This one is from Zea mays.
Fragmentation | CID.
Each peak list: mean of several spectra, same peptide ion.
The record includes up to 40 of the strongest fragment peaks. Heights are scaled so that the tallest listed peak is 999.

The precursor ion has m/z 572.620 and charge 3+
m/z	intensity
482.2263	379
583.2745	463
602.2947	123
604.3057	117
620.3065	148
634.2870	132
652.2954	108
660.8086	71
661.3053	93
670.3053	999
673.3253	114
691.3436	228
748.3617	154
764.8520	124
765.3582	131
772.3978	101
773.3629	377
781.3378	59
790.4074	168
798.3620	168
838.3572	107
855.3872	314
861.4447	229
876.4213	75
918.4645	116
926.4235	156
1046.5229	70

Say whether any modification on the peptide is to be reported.
No modification to report.

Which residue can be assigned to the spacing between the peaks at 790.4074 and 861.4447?
The interval measures 71.0373 and matches alanine (A), residue mass 71.0371.

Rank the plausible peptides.
GLPQHASVAGQSTGSYR
Certainty: near certain, 99%

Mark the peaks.
482.2263 is y4 | 583.2745 is y5 | 670.3053 is y6 | 798.3620 is y7 | 855.3872 is y8 | 926.4235 is y9 | 660.8086 is y13++ | 773.3629 is y15++ | 604.3057 is b6 | 691.3436 is b7 | 790.4074 is b8 | 861.4447 is b9 | 918.4645 is b10 | 1046.5229 is b11 | 652.2954 is y6-H2O | 781.3378 is y7-NH3 | 838.3572 is y8-NH3 | 764.8520 is y15-NH3++ | 673.3253 is b7-H2O | 772.3978 is b8-H2O | 620.3065 is int. PQHASV | 661.3053 is y13++ 13C | 765.3582 is y15-NH3++ 13C

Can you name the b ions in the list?
b6, b7, b8, b9, b10 and b11.